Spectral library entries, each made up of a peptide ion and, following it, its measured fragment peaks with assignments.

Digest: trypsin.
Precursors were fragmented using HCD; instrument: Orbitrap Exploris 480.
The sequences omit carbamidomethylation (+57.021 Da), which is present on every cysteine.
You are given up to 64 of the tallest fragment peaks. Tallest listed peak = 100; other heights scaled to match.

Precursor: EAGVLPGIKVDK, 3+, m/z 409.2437
101.07 Th, 3 int. AG-CO;
102.06 Th, 10 a1;
110.07 Th, 7;
120.08 Th, 11;
129.07 Th, 2 int. AG;
129.10 Th, 57 y1-H2O;
130.09 Th, 5 y1-NH3;
136.08 Th, 6;
143.12 Th, 5 int. GI-CO;
147.11 Th, 9 y1;
155.08 Th, 32 int. PG;
157.10 Th, 12 int. GV;
166.06 Th, 2;
171.11 Th, 3 int. GI;
173.09 Th, 12 a2;
175.12 Th, 5;
183.08 Th, 20 b2-H2O;
183.15 Th, 5 int. LP-CO;
184.09 Th, 3;
185.17 Th, 8 int. VL-CO;
196.15 Th, 2;
201.09 Th, 2 b2;
211.14 Th, 3 int. LP;
212.10 Th, 2;
213.16 Th, 3 int. VL;
225.16 Th, 2;
228.13 Th, 3 int. AGV;
244.17 Th, 3;
262.14 Th, 3 y2;
268.17 Th, 4 int. LPG;
270.18 Th, 5 int. GVL;
281.09 Th, 4;
288.20 Th, 2;
298.11 Th, 3;
311.17 Th, 20;
330.21 Th, 3 y6++;
339.17 Th, 5 b4-H2O;
360.19 Th, 2;
361.21 Th, 2 y3;
367.17 Th, 7;
369.73 Th, 7 y7-H2O++;
370.23 Th, 3;
378.74 Th, 100 y7++;
381.15 Th, 2;
391.14 Th, 2;
396.26 Th, 2 int. PGIK;
397.24 Th, 2;
426.27 Th, 5 y8-H2O++;
435.28 Th, 45 y8++;
489.30 Th, 4 y4;
495.33 Th, 3 int. PGIKV;
513.32 Th, 7 y10++;
553.30 Th, 2;
574.33 Th, 2;
604.37 Th, 2;
610.36 Th, 6 int. PGIKVD;
628.36 Th, 3;
659.41 Th, 16 y6;
703.43 Th, 2;
719.37 Th, 3;
723.44 Th, 2;
738.45 Th, 2 y7-H2O;
756.46 Th, 44 y7;
869.54 Th, 3 y8
Confidence: 99%

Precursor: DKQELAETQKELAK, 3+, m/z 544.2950
101.07 Th, 9 imm. Q;
102.06 Th, 26 imm. E;
110.07 Th, 13;
120.08 Th, 8;
129.07 Th, 6;
129.10 Th, 100 y1-H2O;
130.09 Th, 11 y1-NH3;
133.04 Th, 8;
136.08 Th, 9;
143.08 Th, 7;
147.11 Th, 22 y1;
159.11 Th, 6;
175.12 Th, 10;
197.13 Th, 5;
209.09 Th, 5;
226.12 Th, 14 b2-H2O;
233.17 Th, 5;
240.14 Th, 8;
241.08 Th, 4;
244.13 Th, 7 b2;
315.14 Th, 5;
319.71 Th, 5;
340.24 Th, 5;
372.19 Th, 4 b3;
391.24 Th, 5;
409.24 Th, 5 y7++;
422.73 Th, 5;
444.74 Th, 7;
480.26 Th, 11;
497.33 Th, 5;
500.28 Th, 4 y9-H2O++;
505.28 Th, 5;
505.95 Th, 10 y13+++;
509.28 Th, 9 y9++;
516.26 Th, 5;
524.28 Th, 5;
532.62 Th, 5;
534.79 Th, 6;
535.28 Th, 10;
535.78 Th, 12;
537.91 Th, 7;
538.26 Th, 15;
538.62 Th, 18 prec-NH3+++;
565.83 Th, 5 y10++;
621.80 Th, 5;
622.30 Th, 6;
630.35 Th, 8 y11++;
679.31 Th, 5;
685.37 Th, 13 y12-H2O++;
685.87 Th, 14 y12-NH3++;
686.33 Th, 14;
694.38 Th, 16 y12++;
696.33 Th, 9;
723.82 Th, 5;
734.35 Th, 7;
750.84 Th, 16;
751.34 Th, 18;
752.36 Th, 4;
758.43 Th, 5 y13++;
817.48 Th, 7 y7;
827.44 Th, 8;
887.46 Th, 8;
946.53 Th, 4 y8;
959.51 Th, 4
Confidence: 99%